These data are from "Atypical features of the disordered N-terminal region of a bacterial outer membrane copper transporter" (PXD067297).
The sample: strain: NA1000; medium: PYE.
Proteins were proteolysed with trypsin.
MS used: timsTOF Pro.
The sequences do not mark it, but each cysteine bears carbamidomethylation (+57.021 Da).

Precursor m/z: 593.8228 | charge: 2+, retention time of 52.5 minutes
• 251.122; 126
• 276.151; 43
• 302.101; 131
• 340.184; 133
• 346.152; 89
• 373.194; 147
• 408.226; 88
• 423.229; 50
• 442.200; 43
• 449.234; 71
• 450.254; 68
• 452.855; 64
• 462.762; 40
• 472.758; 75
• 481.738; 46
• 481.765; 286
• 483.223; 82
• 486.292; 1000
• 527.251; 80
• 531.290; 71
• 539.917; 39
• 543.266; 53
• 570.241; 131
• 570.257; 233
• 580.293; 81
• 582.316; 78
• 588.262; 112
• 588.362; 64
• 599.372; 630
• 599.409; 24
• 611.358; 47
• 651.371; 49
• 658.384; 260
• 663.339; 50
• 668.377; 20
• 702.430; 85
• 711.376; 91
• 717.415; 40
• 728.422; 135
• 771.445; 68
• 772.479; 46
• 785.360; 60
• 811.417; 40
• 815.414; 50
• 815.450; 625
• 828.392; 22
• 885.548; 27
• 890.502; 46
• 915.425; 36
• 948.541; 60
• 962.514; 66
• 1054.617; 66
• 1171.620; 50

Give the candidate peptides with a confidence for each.
* (pyro)-QLFSEIPLEK | 99%

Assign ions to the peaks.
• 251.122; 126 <unassigned>
• 276.151; 43 <y2>
• 302.101; 131 <unassigned>
• 340.184; 133 <EIP internal>
• 346.152; 89 <unassigned>
• 373.194; 147 <unassigned>
• 408.226; 88 <y7^2+>
• 423.229; 50 <unassigned>
• 442.200; 43 <b4-NH3>
• 449.234; 71 <unassigned>
• 450.254; 68 <unassigned>
• 452.855; 64 <unassigned>
• 462.762; 40 <unassigned>
• 472.758; 75 <y8-H2O^2+>
• 481.738; 46 <unassigned>
• 481.765; 286 <y8^2+>
• 483.223; 82 <unassigned>
• 486.292; 1000 <y4>
• 527.251; 80 <unassigned>
• 531.290; 71 <unassigned>
• 539.917; 39 <unassigned>
• 543.266; 53 <unassigned>
• 570.241; 131 <unassigned>
• 570.257; 233 <b5-H2O>
• 580.293; 81 <unassigned>
• 582.316; 78 <unassigned>
• 588.262; 112 <b5>
• 588.362; 64 <unassigned>
• 599.372; 630 <y5>
• 599.409; 24 <unassigned>
• 611.358; 47 <unassigned>
• 651.371; 49 <unassigned>
• 658.384; 260 <unassigned>
• 663.339; 50 <unassigned>
• 668.377; 20 <unassigned>
• 702.430; 85 <unassigned>
• 711.376; 91 <y6-NH3>
• 717.415; 40 <unassigned>
• 728.422; 135 <y6>
• 771.445; 68 <unassigned>
• 772.479; 46 <unassigned>
• 785.360; 60 <unassigned>
• 811.417; 40 <unassigned>
• 815.414; 50 <unassigned>
• 815.450; 625 <y7>
• 828.392; 22 <unassigned>
• 885.548; 27 <unassigned>
• 890.502; 46 <unassigned>
• 915.425; 36 <unassigned>
• 948.541; 60 <unassigned>
• 962.514; 66 <y8>
• 1054.617; 66 <unassigned>
• 1171.620; 50 <unassigned>